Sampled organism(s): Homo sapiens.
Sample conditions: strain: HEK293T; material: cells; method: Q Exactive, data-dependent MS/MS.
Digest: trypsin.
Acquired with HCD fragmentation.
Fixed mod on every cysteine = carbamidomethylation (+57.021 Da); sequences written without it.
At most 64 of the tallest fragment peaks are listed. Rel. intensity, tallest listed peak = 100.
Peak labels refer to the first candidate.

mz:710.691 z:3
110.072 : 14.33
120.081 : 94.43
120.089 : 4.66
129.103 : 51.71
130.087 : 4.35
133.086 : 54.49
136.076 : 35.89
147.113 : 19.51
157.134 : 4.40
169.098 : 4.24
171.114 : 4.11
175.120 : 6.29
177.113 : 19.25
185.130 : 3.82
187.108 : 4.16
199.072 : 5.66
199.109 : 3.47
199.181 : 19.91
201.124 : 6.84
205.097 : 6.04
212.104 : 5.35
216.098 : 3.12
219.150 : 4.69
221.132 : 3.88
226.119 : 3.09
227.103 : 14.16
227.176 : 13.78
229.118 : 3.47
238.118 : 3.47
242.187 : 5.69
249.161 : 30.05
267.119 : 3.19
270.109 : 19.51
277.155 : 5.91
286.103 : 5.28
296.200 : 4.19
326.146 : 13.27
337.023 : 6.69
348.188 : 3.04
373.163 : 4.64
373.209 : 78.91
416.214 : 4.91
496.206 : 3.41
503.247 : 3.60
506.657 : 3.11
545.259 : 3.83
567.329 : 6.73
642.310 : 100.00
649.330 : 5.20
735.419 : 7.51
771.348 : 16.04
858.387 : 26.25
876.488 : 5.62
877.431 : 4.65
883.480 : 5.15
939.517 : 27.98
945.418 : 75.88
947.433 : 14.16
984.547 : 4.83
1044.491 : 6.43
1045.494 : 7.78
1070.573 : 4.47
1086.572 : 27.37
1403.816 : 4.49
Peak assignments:
ion	m/z
imm(F)	120.081
y1-H2O	129.103
y1-NH3	130.087
y1	147.113
int PA	169.098
y3 2+	187.108
int EP-CO	199.109
int FG	205.097
int PN	212.104
int EP	227.103
b2	242.187
int PGD	270.109
int PNN	326.146
y3	373.209
int PGDPE	496.206
y5	545.259
b5	567.329
y6	642.310
b7	735.419
y7	771.348
y8	858.387
b9	939.517
y9	945.418
y10	1044.491
y10 isotope	1045.494
b10	1086.572
Best match: KLPNNPAFGFVSSEPGDPEK (0.99)
Calculated monoisotopic mass: 2129.0429 Da
Share of listed intensity explained: 65%
Protein: Microtubule cross-linking factor 2 (MTCL2, O94964)
Residues: 1190-1209